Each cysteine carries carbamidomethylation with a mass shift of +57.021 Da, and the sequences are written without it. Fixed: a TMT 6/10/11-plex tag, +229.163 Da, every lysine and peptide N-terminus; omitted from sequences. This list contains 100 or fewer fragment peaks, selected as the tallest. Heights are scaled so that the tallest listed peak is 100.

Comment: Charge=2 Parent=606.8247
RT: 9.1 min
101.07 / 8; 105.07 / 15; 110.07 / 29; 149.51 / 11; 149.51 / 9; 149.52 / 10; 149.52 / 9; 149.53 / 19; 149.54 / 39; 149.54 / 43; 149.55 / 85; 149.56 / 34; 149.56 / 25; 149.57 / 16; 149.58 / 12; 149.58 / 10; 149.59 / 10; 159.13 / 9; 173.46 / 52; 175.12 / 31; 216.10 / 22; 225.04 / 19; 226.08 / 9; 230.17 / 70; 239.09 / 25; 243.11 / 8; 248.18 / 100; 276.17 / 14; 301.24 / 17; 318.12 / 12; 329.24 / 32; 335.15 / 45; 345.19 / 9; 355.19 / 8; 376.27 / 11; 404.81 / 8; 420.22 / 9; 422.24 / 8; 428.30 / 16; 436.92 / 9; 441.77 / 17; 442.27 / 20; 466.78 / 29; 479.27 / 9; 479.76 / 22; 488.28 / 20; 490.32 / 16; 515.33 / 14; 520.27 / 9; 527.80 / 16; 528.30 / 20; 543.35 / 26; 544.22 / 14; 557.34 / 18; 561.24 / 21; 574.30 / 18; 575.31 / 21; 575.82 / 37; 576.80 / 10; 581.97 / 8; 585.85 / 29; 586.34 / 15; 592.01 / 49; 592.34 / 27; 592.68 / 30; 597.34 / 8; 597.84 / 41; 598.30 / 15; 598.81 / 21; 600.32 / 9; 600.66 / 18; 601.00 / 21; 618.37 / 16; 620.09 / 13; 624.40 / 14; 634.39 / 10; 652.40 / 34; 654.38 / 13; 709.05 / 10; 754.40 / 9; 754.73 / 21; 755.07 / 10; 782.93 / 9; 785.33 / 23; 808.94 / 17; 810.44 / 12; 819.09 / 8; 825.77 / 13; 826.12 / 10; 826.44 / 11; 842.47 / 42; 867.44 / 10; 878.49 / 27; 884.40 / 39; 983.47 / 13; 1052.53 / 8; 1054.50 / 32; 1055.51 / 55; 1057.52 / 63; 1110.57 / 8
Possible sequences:
1. VVSHPECR: 99%
Calculated mass: 1211.6284 Da
Error: +5.3 ppm
Matched intensity: 23%
Bonds covered: 6 of 7
Ions assigned:
- y1, 175.12
- y2, 335.15
- y4, 561.24
- y6, 785.33
- y7, 884.40
- b1, 329.24
- b2, 428.30
- b3, 515.33
- b4, 652.40
- b6, 878.49
- y2-17, 318.12
- y4-17, 544.22
- b4-18, 634.39
- a1, 301.24
- a4, 624.40
- precursor-17(2+), 598.30
- immonium H, 110.07
- tag ion, 230.17
- precursor-17(2+)+i, 598.81

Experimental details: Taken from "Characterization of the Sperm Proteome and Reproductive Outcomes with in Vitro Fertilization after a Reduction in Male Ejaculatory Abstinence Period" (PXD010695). Biological source: Homo sapiens. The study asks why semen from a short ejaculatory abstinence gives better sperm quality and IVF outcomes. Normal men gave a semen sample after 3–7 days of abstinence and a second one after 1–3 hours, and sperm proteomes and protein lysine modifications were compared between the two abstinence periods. Recorded for this sample: material: sperm from semen; clinical group: normal. Proteins were cut into peptides with trypsin. Spectra were acquired by HCD fragmentation; the instrument was Orbitrap Fusion.